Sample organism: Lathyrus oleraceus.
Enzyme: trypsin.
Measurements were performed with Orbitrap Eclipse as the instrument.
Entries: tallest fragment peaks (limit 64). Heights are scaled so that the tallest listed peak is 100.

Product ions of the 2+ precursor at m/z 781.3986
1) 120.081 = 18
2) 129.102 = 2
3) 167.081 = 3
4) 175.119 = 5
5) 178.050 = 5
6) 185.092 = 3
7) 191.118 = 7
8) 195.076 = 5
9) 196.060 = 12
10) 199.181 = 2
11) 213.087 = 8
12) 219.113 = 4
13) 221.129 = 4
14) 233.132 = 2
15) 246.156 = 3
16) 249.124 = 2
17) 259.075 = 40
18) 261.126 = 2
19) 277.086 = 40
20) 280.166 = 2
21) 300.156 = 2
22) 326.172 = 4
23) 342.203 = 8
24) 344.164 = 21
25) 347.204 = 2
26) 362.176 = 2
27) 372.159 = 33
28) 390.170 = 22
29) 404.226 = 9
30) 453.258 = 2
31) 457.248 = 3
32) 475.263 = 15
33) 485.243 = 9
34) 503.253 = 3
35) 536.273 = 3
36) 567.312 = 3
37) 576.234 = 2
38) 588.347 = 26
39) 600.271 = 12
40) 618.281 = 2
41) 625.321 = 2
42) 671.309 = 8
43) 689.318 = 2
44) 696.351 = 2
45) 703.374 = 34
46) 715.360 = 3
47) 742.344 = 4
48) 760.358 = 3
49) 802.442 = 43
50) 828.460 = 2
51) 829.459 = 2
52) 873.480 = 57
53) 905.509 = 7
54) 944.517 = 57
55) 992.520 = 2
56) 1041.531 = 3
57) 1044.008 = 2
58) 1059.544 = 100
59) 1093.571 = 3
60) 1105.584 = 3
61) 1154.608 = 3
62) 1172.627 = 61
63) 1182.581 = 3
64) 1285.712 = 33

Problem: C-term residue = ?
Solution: It is arginine (R).

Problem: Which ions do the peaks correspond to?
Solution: 175.119 -> y1 +R, 246.156 -> y2 +A, 347.204 -> y3 +T, 404.226 -> y4 +G, 475.263 -> y5 +A, 588.347 -> y6 +I, 703.374 -> y7 +D, 802.442 -> y8 +V, 873.480 -> y9 +A, 944.517 -> y10 +A, 1059.544 -> y11 +D, 1172.627 -> y12 +L, 1285.712 -> y13 +I, 277.086 -> b2 +EM[+15.9949], 390.170 -> b3 +I, 503.253 -> b4 +L, 618.281 -> b5 +D, 689.318 -> b6 +A, 760.358 -> b7 +A, 457.248 -> y5-18, 1041.531 -> y11-18, 1154.608 -> y12-18, 213.087 -> b2-64, 259.075 -> b2-18, 326.172 -> b3-64, 372.159 -> b3-18, 485.243 -> b4-18, 600.271 -> b5-18, 625.321 -> b6-64, 671.309 -> b6-18, 742.344 -> b7-18, 362.176 -> a3, 233.132 -> internal M[+15.9949]I-28, 261.126 -> internal M[+15.9949]I, 300.156 -> internal LDA, 342.203 -> internal ILD

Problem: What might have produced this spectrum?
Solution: EM[+15.9949]ILDAAVDIAGTAR - very strong

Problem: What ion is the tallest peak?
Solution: Identity of m/z 1059.544: y11 - the last 11 residues (DAAVDIAGTAR), charge 1+.

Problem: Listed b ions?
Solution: b2, b3, b4, b5, b6 and b7.

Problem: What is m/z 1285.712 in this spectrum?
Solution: The ion at m/z 1285.712 is y13, corresponding to the last 13 residues (ILDAAVDIAGTAR), charge 1+.